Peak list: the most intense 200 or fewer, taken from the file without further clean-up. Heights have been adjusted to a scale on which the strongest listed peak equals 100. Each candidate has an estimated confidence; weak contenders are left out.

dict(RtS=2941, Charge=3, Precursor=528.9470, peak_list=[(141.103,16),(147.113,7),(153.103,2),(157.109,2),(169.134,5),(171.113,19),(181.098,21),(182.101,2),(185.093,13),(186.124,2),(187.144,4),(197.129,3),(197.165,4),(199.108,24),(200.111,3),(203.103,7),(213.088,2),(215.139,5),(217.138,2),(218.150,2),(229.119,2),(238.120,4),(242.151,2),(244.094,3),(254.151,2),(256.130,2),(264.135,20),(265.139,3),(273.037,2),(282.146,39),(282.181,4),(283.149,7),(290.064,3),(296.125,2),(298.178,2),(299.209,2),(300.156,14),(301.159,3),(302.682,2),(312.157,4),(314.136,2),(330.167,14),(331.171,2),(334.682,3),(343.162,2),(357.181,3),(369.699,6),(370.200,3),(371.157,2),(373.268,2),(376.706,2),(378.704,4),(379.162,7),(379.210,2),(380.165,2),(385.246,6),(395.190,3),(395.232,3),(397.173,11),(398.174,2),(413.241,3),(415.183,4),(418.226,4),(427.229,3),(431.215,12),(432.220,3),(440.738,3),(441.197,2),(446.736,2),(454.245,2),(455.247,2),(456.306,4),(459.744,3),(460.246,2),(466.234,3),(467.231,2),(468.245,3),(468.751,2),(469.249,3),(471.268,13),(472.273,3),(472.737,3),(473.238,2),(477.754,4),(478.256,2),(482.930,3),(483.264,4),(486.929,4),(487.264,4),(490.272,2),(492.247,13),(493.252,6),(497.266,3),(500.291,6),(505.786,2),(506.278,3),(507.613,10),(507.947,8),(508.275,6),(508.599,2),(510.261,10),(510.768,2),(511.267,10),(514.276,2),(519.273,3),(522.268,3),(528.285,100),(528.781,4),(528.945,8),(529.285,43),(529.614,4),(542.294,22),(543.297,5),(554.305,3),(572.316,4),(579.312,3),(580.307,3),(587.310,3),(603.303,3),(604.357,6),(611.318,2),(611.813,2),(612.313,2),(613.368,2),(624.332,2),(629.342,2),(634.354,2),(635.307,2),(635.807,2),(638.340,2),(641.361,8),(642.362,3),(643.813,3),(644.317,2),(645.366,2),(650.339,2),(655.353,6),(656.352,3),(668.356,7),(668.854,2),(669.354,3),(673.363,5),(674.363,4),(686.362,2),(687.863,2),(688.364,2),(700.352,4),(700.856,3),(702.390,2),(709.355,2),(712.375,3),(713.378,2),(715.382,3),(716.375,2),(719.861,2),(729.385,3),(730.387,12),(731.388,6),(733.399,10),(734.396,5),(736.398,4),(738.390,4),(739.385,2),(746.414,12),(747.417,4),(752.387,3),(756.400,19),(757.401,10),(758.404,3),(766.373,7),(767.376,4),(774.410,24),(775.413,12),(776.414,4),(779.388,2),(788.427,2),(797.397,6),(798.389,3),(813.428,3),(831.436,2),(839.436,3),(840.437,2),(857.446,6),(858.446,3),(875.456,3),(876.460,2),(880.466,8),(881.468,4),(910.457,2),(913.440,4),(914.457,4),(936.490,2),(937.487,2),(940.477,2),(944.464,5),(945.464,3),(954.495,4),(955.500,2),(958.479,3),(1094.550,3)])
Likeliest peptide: K(cam)LQDVFEM(ox)RFAK (confidence 25%); alternatively (cam)-KLQDVFEM(ox)RFAK (confidence 15%)
The doubt is over which residue is modified.
Neutral mass: 1583.819 Da
Explained peaks (first sequence): 141.103: b_2-H2O++, 147.113: y_1, 218.150: y_2, 282.181: b_2-NH3, 299.209: b_2, 302.682: y_5-CH4SO++, 334.682: y_5++, 440.738: y_7-CH4SO++, 472.737: y_7++, 473.238: y_7++ 13C, 490.272: y_8-CH4SO++, 507.613: p-CH4SO+++, 507.947: p-CH4SO+++ 13C, 522.268: y_8++, 528.945: p+++, 542.294: b_4, 543.297: b_4 13C, 604.357: y_5-CH4SO, 611.813: y_10-CH4SO++, 612.313: y_10-CH4SO++ 13C, 613.368: a_5, 624.332: b_5-NH3, 635.307: y_10-NH3++, 635.807: y_10-NH3++ 13C, 641.361: b_5, 642.362: b_5 13C, 643.813: y_10++, 644.317: y_10++ 13C, 668.356: y_5, 669.354: y_5 13C, 700.352: y_11++, 700.856: y_11++ 13C, 719.861: b_11++, 733.399: y_6-CH4SO, 734.396: y_6-CH4SO 13C, 779.388: y_6-H2O, 788.427: b_6, 797.397: y_6, 880.466: y_7-CH4SO, 881.468: y_7-CH4SO 13C, 944.464: y_7, 945.464: y_7 13C

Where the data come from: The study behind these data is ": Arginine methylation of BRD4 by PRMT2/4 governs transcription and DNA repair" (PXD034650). Sampled organism(s): Homo sapiens. The digestion used trypsin. Tandem mass spectra were obtained on Orbitrap Fusion Lumos by means of HCD fragmentation.